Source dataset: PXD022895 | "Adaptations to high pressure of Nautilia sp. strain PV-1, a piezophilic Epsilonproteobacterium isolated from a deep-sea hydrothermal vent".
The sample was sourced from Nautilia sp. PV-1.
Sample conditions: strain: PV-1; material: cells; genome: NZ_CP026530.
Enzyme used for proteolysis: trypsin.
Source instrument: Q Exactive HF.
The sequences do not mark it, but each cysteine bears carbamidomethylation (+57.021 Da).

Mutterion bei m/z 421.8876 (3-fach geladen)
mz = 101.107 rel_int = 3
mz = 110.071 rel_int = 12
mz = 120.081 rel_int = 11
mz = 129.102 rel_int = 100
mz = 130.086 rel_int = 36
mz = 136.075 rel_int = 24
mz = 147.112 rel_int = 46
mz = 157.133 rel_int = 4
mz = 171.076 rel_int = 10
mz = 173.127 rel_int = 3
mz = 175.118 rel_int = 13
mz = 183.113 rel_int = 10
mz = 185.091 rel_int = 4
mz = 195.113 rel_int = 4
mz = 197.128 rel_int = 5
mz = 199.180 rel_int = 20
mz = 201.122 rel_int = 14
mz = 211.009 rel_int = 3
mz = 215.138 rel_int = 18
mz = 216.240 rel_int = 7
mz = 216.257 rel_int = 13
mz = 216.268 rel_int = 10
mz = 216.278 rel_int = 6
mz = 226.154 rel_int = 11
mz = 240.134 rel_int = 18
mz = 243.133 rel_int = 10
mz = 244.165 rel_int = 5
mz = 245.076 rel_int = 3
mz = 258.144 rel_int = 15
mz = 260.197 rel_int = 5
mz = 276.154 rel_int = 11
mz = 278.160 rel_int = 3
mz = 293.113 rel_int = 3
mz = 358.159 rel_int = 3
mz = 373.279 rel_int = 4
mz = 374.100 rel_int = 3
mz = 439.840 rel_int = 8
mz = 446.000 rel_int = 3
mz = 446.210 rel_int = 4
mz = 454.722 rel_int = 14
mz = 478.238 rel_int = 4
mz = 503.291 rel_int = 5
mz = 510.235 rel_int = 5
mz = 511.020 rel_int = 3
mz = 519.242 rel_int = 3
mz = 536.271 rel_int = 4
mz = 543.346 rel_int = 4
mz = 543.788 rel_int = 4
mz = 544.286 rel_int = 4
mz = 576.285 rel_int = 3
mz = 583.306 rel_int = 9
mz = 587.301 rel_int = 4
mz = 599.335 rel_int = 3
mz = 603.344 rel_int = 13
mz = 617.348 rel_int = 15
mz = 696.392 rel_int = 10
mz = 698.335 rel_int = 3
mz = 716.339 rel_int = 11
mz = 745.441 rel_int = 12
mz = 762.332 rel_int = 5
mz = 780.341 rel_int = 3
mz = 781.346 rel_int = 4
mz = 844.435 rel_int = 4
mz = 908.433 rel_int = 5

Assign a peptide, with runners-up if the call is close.
#1 ILEKEDM(ox)IEK: 99%

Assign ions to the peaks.
129.10 (y1-H2O); 147.11 (y1); 130.09 (y1-NH3); 199.18 (a2); 258.14 (y2-H2O); 454.72 (y7++); 716.34 (y6-CH4SO); 276.15 (y2); 762.33 (y6-H2O); 510.24 (y8-H2O++); 908.43 (y7); 536.27 (y4); 844.44 (y7-CH4SO); 446.21 (y7-NH3++); 587.30 (y5-CH4SO); 519.24 (y8++); 780.34 (y6); 101.11 (imm K)

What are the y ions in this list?
y1, y2, y4, y6, y7 and y8.